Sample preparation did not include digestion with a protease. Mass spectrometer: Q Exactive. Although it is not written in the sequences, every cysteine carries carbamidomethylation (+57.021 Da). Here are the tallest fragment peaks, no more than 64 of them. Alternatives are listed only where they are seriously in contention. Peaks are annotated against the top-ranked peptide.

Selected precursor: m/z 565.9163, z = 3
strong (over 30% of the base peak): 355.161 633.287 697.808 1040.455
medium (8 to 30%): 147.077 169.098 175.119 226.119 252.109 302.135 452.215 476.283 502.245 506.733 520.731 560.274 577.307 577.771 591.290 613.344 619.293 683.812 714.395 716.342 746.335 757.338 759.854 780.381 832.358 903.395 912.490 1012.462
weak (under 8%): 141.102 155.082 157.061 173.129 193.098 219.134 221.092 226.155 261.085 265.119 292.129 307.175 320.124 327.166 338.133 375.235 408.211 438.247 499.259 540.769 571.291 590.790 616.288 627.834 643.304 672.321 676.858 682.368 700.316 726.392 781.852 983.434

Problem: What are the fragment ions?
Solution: 302.135 -> y3 +PAD, 700.316 -> y12^2, 757.338 -> y13^2 +N, 616.288 -> b5, 832.358 -> b7 +SE, 903.395 -> b8 +A, 1040.455 -> b9 +H, 520.731 -> b9^2, 633.287 -> b11^2 +PQ, 697.808 -> b12^2 +E, 746.335 -> b13^2 +P, 781.852 -> b14^2 +A, 155.082 -> a2, 1012.462 -> a9, 141.102 -> internal-PA-CO, 169.098 -> internal-PA, 226.119 -> internal-PQ, 355.161 -> internal-PQE, 452.215 -> internal-PQEP

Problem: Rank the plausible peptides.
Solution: [-17.0265]-QANRYSEAHPQEPAD, high

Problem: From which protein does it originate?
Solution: Sulfhydryl oxidase 1 (Qsox1, Q8BND5, Mus musculus), residues 420 to 434.

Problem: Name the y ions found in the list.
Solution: y3, y12 and y13.

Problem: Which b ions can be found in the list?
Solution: b5, b7, b8, b9, b11, b12, b13 and b14.